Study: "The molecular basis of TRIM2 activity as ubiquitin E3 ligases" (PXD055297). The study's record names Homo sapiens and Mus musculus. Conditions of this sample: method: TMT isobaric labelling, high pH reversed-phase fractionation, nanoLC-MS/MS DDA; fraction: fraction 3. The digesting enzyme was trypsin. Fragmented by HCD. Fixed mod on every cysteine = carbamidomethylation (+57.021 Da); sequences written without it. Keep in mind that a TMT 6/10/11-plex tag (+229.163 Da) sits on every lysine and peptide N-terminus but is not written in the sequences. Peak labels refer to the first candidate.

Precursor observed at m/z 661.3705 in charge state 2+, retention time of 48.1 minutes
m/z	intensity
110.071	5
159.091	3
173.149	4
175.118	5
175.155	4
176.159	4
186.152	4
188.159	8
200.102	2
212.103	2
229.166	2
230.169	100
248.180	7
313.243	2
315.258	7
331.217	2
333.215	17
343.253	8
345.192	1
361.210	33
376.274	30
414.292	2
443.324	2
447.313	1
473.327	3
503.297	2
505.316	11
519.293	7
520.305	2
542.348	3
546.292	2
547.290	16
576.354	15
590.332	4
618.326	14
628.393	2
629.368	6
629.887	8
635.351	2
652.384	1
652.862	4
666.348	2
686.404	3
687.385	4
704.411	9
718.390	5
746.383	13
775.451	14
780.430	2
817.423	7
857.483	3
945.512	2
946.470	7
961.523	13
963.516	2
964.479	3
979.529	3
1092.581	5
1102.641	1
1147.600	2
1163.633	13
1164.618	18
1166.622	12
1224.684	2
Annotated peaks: [(376.274, "y1 +K"), (505.316, "y2 +E"), (576.354, "y3 +A"), (704.411, "y4 +Q"), (775.451, "y5 +A"), (961.523, "y6 +W"), (361.210, "b1 +M"), (547.290, "b2 +W"), (618.326, "b3 +A"), (746.383, "b4 +Q"), (817.423, "b5 +A"), (946.470, "b6 +E"), (686.404, "y4-H2O"), (687.385, "y4-NH3"), (333.215, "a1"), (519.293, "a2"), (590.332, "a3"), (718.390, "a4"), (652.862, "precursor-NH3++"), (200.102, "internal AQ"), (159.091, "imm(W)"), (230.169, "whole tag")]
Leading candidate: MWAQAEK [99%]
Modifications: only the fixed ones
Molecular formula: C54[13C]8H98N12[15N]2O15S
Cleavages seen: 6 of 6
Neutral mass: 1320.726 Da
Order taken from the database: none